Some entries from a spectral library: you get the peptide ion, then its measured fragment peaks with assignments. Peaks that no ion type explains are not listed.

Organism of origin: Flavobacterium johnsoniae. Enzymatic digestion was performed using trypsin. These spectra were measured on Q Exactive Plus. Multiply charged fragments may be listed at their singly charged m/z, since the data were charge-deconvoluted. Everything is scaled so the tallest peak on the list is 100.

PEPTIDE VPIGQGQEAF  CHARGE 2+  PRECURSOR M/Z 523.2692
84.045 <16%> (imm(E-H2O))
86.097 <100%> (imm(L/I))
101.071 <7%> (imm(Q))
102.055 <16%> (imm(E))
120.081 <56%> (imm(F))
166.086 <52%> (y1)
197.128 <5%> (b2)
237.123 <9%> (y2)
396.221 <4%> (int(PIGQ))
495.287 <7%> (b5)
680.377 <14%> (b7)
809.415 <24%> (b8)
Confidence: 98%

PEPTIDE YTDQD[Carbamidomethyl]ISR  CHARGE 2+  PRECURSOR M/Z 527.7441
86.097 <23%> (imm(L/I))
136.076 <100%> (imm(Y))
175.120 <17%> (y1)
237.124 <54%> (a2)
262.153 <18%> (y2)
265.117 <13%> (b2)
338.175 <5%> (y5++)
375.237 <6%> (y3)
380.141 <8%> (b3)
547.285 <20%> (y4)
675.341 <37%> (y5)
790.369 <100%> (y6)
891.425 <35%> (y7)
Confidence: 90%

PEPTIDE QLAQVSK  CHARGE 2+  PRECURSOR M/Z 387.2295
60.045 <33%> (imm(S))
72.082 <47%> (imm(V))
84.045 <29%> (imm(Q-NH3))
84.081 <52%> (imm(K-NH3))
86.097 <51%> (imm(L/I))
101.071 <39%> (a1)
129.102 <76%> (y1-H2O)
130.086 <38%> (y1-NH3)
147.113 <72%> (y1)
200.103 <38%> (int(AQ))
214.155 <32%> (a2)
216.134 <18%> (y2-H2O)
224.139 <12%> (b2-H2O)
225.124 <15%> (b2-NH3)
234.145 <78%> (y2)
258.145 <10%> (y5-NH3++)
266.658 <8%> (y5++)
296.160 <18%> (b3-NH3)
313.187 <18%> (b3)
333.213 <66%> (y3)
423.234 <37%> (b4-H2O)
424.220 <12%> (b4-NH3)
443.264 <7%> (y4-H2O)
444.244 <21%> (y4-NH3)
461.269 <21%> (y4)
522.304 <25%> (b5-H2O)
532.309 <100%> (y5)
609.332 <10%> (b6-H2O)
Confidence: 99%

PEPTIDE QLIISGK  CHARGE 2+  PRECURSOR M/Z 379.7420
60.045 <3%> (imm(S))
84.045 <3%> (imm(Q-NH3))
84.081 <26%> (imm(K-NH3))
86.097 <100%> (imm(L/I))
101.071 <6%> (a1)
129.102 <31%> (y1-H2O)
130.086 <10%> (y1-NH3)
147.113 <21%> (y1)
186.124 <4%> (y2-H2O)
187.107 <2%> (y2-NH3)
204.135 <12%> (y2)
214.154 <7%> (a2)
224.139 <10%> (b2-H2O)
291.166 <38%> (y3)
337.223 <6%> (b3-H2O)
404.250 <21%> (y4)
450.306 <2%> (b4-H2O)
517.336 <16%> (y5)
630.412 <3%> (y6)
Confidence: 99%

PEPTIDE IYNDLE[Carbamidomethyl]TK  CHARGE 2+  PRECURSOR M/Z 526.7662
74.061 <2%> (imm(T))
84.081 <15%> (imm(K-NH3))
86.097 <100%> (imm(L/I))
87.056 <5%> (imm(N))
129.102 <18%> (y1-H2O)
130.086 <4%> (y1-NH3)
136.076 <46%> (imm(Y))
147.113 <11%> (y1)
230.078 <2%> (int(ND))
248.160 <5%> (y2)
249.159 <39%> (a2)
277.155 <7%> (b2)
300.154 <3%> (int(LE[Carbamidomethyl]))
343.160 <8%> (int(NDL))
393.141 <3%> (int(YND))
434.224 <5%> (y3)
529.221 <3%> (int(NDLE[Carbamidomethyl]))
547.307 <11%> (y4)
662.334 <6%> (y5)
759.352 <3%> (y6-NH3)
776.377 <49%> (y6)
939.436 <24%> (y7)
Confidence: 90%